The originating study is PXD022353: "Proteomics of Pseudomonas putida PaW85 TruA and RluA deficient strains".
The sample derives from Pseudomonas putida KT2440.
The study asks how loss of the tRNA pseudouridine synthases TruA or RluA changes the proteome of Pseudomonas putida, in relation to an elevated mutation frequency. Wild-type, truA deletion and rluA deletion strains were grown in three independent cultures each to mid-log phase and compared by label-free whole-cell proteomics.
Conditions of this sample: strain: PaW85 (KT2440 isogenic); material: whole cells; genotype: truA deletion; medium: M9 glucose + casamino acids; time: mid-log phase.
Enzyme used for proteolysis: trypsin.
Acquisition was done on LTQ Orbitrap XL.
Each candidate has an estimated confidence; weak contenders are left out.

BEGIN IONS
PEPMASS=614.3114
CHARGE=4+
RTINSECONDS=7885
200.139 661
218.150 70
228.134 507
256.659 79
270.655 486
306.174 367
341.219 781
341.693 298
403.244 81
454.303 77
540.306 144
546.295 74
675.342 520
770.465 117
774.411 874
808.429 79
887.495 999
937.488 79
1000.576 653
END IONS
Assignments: {"218.150": "y2+ +AK", "808.429": "y8+", "937.488": "y9+ +E", "403.244": "b3+ +RVF", "540.306": "b4+ +H", "270.655": "b4++", "306.174": "b5++ +A", "341.693": "b6++ +A", "228.134": "b6+++", "200.139": "y2-H2O+"}
Likeliest peptide: RVFHAAFSTEDQKEGMAAFIAK
Conf.: leaning, 80%
Next best: RVFHAAFATEDQKEGM(ox)AAFIAK (doubtful, 10%)
Precursor neutral mass: 2453.216 Da